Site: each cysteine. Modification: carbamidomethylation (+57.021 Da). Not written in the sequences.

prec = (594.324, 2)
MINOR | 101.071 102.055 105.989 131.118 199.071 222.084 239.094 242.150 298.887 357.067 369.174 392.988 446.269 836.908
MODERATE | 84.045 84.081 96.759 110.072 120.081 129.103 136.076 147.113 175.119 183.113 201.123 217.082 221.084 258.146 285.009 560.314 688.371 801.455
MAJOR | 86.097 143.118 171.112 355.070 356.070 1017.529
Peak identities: 175.119 is y1 +R, 446.269 is y4 +SAI, 560.314 is y5 +N, 688.371 is y6 +Q, 801.455 is y7 +L, 1017.529 is y9 +SE, 171.112 is b2 +AV, 258.146 is b3 +S, 369.174 is b4-18, 143.118 is a2, 199.071 is internal-SE-18, 217.082 is internal-SE, 242.150 is internal-LQ, 84.045 is imm. E-18, 86.097 is imm. L/I, 101.071 is imm. Q, 102.055 is imm. E
Candidates, best first:
1) AVSELQNSAIR, probability 99%
Chemical formula: C49H86N16O18 | Explained intensity: 55% | From protein: AAA+ ATPase domain-containing protein (TRIADDRAFT_20411, B3RPT9) | Precursor neutral mass: 1186.633 Da | Residues the ladder does not order: A1-V2, S8-I10

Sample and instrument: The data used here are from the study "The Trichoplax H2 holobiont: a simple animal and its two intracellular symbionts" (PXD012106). Sampled organism(s): Trichoplax sp. H2. The sample: material: whole animals. The enzyme used for digestion was trypsin. Peptides were fragmented with HCD and the spectra were recorded on Q Exactive.